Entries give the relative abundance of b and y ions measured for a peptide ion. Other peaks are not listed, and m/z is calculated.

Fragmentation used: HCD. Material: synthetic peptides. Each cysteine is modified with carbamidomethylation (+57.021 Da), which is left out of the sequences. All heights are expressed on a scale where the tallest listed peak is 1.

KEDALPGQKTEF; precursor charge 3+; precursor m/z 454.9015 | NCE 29
```
pk 166.0863 0.19 = y1
pk 258.1448 0.07 = b2
pk 373.1718 0.05 = b3
pk 403.7058 1.00 = y7++
pk 444.2089 0.43 = b4
pk 524.2715 0.06 = y4
pk 534.7878 0.02 = b10++
pk 557.2930 0.46 = b5
pk 599.3091 0.05 = b11++
pk 652.3301 0.04 = y5
pk 709.3515 0.14 = y6
pk 711.3672 0.01 = b7
pk 806.4043 0.20 = y7
```

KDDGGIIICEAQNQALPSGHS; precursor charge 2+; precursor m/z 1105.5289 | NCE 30
```
pk 243.1088 0.12 = y2
pk 244.1292 0.03 = b2
pk 300.1302 0.09 = y3
pk 359.1561 0.10 = b3
pk 387.1623 0.05 = y4
pk 473.1991 0.03 = b5
pk 484.2150 1.00 = y5
pk 586.2831 0.21 = b6
pk 597.2991 0.16 = y6
pk 668.3362 0.08 = y7
pk 699.3672 0.23 = b7
pk 812.4512 0.14 = b8
pk 910.4377 0.07 = y9
pk 972.4819 0.07 = b9
pk 1053.0077 0.05 = b20++
pk 1101.5245 0.04 = b10
pk 1109.5334 0.05 = y11
pk 1238.5760 0.03 = y12
pk 1398.6067 0.09 = y13
```

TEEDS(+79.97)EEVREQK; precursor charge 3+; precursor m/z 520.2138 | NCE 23
```
pk 147.1128 0.03 = y1
pk 231.0975 0.94 = b2
pk 275.1714 0.09 = y2
pk 330.1954 0.07 = y5++
pk 360.1401 0.06 = b3
pk 459.2380 0.04 = y7++
pk 542.7372 0.09 = y8++
pk 600.2506 0.24 = y9++
pk 642.7350 0.08 = b10++
pk 664.7719 1.00 = y10++
pk 729.2932 0.33 = y11++
```

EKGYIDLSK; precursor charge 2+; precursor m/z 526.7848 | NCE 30
```
pk 147.1128 0.19 = y1
pk 234.1448 0.21 = y2
pk 258.1448 0.04 = b2
pk 315.1663 0.04 = b3
pk 347.2289 0.19 = y3
pk 462.2558 0.43 = y4
pk 478.2296 0.02 = b4
pk 575.3399 0.23 = y5
pk 706.3406 0.04 = b6
pk 738.4033 0.10 = y6
pk 795.4247 1.00 = y7
pk 819.4247 0.03 = b7
pk 906.4567 0.03 = b8
```

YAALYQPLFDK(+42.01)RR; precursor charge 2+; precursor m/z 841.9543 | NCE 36
```
pk 175.1190 0.40 = y1
pk 235.1077 0.81 = b2
pk 306.1448 1.00 = b3
pk 419.2289 0.24 = b4
pk 487.2825 0.13 = y7++
pk 501.3256 0.47 = y3
pk 724.9041 0.10 = y11++
pk 760.4226 0.10 = y12++
pk 973.5578 0.11 = y7
```

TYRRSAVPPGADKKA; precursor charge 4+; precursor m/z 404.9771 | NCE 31
```
pk 218.1499 0.05 = y2
pk 266.6581 0.01 = y5++
pk 346.2449 0.05 = y3
pk 368.1985 0.13 = b6++
pk 392.2216 0.02 = y8++
pk 417.7327 1.00 = b7++
pk 461.2718 0.04 = y4
pk 466.2591 0.05 = b8++
pk 532.3090 0.03 = y5
pk 543.2961 0.14 = b10++
pk 578.8147 0.01 = b11++
pk 589.3304 0.09 = y6
pk 636.3282 0.04 = b12++
pk 686.3832 0.05 = y7
pk 700.3757 0.02 = b13++
```